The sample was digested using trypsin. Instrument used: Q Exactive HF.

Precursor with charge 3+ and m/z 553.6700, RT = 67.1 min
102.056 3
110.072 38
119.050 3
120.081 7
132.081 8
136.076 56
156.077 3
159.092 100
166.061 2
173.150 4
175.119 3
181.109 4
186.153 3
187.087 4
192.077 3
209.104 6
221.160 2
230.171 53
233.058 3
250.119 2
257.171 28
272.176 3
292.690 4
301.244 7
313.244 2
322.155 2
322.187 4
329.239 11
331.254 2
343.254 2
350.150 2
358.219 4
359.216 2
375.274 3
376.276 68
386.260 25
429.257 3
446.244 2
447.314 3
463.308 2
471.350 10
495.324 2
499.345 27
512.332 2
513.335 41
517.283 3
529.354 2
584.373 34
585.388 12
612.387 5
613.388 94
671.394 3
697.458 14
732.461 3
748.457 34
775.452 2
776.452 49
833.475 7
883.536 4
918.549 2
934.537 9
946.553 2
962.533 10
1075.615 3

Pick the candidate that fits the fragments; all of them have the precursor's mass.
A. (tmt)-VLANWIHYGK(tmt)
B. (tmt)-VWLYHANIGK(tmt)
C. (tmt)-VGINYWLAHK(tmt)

Choose C, (tmt)-VGINYWLAHK(tmt). b and y ions with a match: 2 for A, 2 for B and 14 for C.

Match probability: 90%
Ions assigned:
110.072: imm H
136.076: imm Y
159.092: imm W
181.109: internal AH-CO
209.104: internal AH
230.171: intact tag
257.171: y_2(2+)
292.690: y_3(2+)
301.244: a_1
322.155: internal YW-CO
322.187: internal LAH
329.239: b_1
350.150: internal YW
376.276: y_1
386.260: b_2
471.350: a_3
495.324: y_2-H2O
499.345: b_3
513.335: y_2
584.373: y_3
613.388: b_4
697.458: y_4
748.457: a_5
776.452: b_5
883.536: y_5
934.537: a_6
962.533: b_6
1075.615: b_7